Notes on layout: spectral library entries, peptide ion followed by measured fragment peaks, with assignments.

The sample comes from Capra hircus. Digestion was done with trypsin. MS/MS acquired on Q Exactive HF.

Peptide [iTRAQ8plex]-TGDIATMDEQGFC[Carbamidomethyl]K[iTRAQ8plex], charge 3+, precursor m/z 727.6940
101.071 = 14 Q immonium
102.055 = 12 E immonium
104.053 = 27 M immonium
110.071 = 14
129.066 = 6
129.102 = 6
130.086 = 2
133.043 = 14 C(cam) immonium
139.087 = 4
141.091 = 8
141.104 = 5
143.104 = 7
145.100 = 14
147.109 = 18
149.117 = 3
153.107 = 3
155.082 = 3 int AT-18
157.097 = 9
159.104 = 4
163.111 = 7
165.103 = 5
165.118 = 3
168.077 = 3
170.100 = 2
173.093 = 5 int AT
175.119 = 2
177.102 = 5
185.057 = 2
186.088 = 4 int QG
188.110 = 2
201.182 = 34
202.182 = 3
203.184 = 18
205.100 = 11 int TM-28
205.191 = 6
215.122 = 3
217.081 = 7 int DE-28
219.193 = 29
221.195 = 13
223.202 = 5
227.408 = 3
227.438 = 3
233.096 = 6 int TM
233.131 = 3
240.098 = 7
245.077 = 18 int DE
247.075 = 12 int MD
268.166 = 3
297.120 = 2
305.208 = 14 cleaved tag
306.176 = 8 y(2)^2
307.146 = 3
308.107 = 2 int FC[Carbamidomethyl]
323.219 = 5
332.202 = 3
346.199 = 4
348.122 = 9 int TMD
355.125 = 2
362.232 = 5
376.119 = 4
381.720 = 5
388.247 = 6
391.153 = 2
393.159 = 4
401.150 = 2
406.257 = 10 b(1)
423.235 = 2
432.241 = 4
450.315 = 2
450.755 = 3
451.315 = 43 y(1)
463.257 = 6
546.267 = 2
560.295 = 4 b(3)-18
577.306 = 6
578.305 = 100 b(3)
594.321 = 3 y(2)-17
611.345 = 36 y(2)
663.391 = 7 a(4)
690.394 = 3
691.389 = 45 b(4)
712.335 = 2
734.435 = 4 a(5)
744.416 = 3 b(5)-18
758.419 = 9 y(3)
761.409 = 3
762.427 = 50 b(5)
815.438 = 22 y(4)
819.456 = 9
835.483 = 2 a(6)
845.464 = 28 b(6)-18
863.472 = 18 b(6)
926.471 = 6 y(5)-17
943.503 = 3 y(5)
976.503 = 5 b(7)-18
994.511 = 4 b(7)
1091.536 = 4 b(8)-18
1109.545 = 13 b(8)
1238.583 = 4 b(9)
1423.651 = 2 b(11)
Confidence in the match: 99%

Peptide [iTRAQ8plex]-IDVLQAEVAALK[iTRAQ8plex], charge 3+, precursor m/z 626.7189
101.071 = 33 Q immonium
102.055 = 16 E immonium
110.071 = 36
126.452 = 9
136.075 = 15
141.093 = 15
145.101 = 12
147.109 = 15
171.196 = 17
172.891 = 10
201.086 = 17 int AE
201.183 = 34
202.007 = 9
203.183 = 19
219.193 = 28
221.194 = 19
223.201 = 12
227.424 = 75
242.151 = 18
305.212 = 16 cleaved tag
323.220 = 18
338.231 = 11
373.239 = 30
418.292 = 38 b(1)
437.266 = 15
451.314 = 89 y(1)
472.788 = 15
533.320 = 75 b(2)
564.400 = 29 y(2)
604.389 = 12 a(3)
631.390 = 13
632.387 = 100 b(3)
635.434 = 24 y(3)
745.471 = 60 b(4)
873.528 = 32 b(5)
944.575 = 18 b(6)
1073.622 = 33
1378.850 = 13
Confidence in the match: 99%

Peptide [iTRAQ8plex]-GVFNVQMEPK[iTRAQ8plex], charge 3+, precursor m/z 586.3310
101.071 = 18 Q immonium
102.055 = 8 E immonium
104.053 = 18 M immonium
129.102 = 3
130.086 = 2
139.087 = 4
141.091 = 5
141.103 = 3
143.107 = 3
145.100 = 6
147.109 = 10
149.116 = 5
153.108 = 1
157.097 = 2
159.104 = 3
163.111 = 2
167.081 = 7
169.097 = 2
181.097 = 3
184.108 = 3
186.123 = 6
188.074 = 2
197.092 = 2
199.098 = 2
201.105 = 4
201.182 = 16
203.183 = 14
205.190 = 8
209.092 = 3
211.108 = 3
213.114 = 3
214.100 = 2
214.122 = 2
215.084 = 2
215.121 = 4
217.098 = 1
219.192 = 14
221.194 = 11
223.201 = 6
228.134 = 5 int VQ
231.125 = 2
232.110 = 2 int QM-28
233.095 = 3 int ME-28
233.131 = 3
242.095 = 2
243.079 = 3 int ME-18
260.106 = 3 int QM
261.090 = 3 int ME
262.118 = 16 int FN
274.687 = 22 y(2)^2
280.166 = 2
282.172 = 3
284.178 = 4
304.687 = 3
305.208 = 9 cleaved tag
316.165 = 6
328.178 = 1
330.185 = 2
339.198 = 1
355.196 = 2
361.179 = 2
361.239 = 2
361.708 = 3
362.229 = 37 b(1)
371.137 = 3 int QME-18
388.290 = 1
388.732 = 2
389.148 = 2 int QME
411.243 = 8
432.303 = 1
433.303 = 22 a(2)
439.211 = 1
441.217 = 2
450.311 = 2
451.313 = 31 y(1)
452.762 = 1
460.299 = 4
461.298 = 72 b(2)
466.758 = 2
530.358 = 2 y(2)-18
547.365 = 3
548.366 = 68 y(2)
580.373 = 7 a(3)
607.363 = 3
608.366 = 37 b(3)
625.392 = 1
659.397 = 7 y(3)-18
677.400 = 4 y(3)
694.414 = 7 a(4)
721.408 = 5
722.408 = 100 b(4)
793.481 = 8 a(5)
808.449 = 6 y(4)
820.486 = 1
821.478 = 21 b(5)
838.502 = 2
919.484 = 2 y(5)-17
921.542 = 2 a(6)
932.513 = 2 b(6)-17
949.536 = 13 b(6)
Confidence in the match: 99%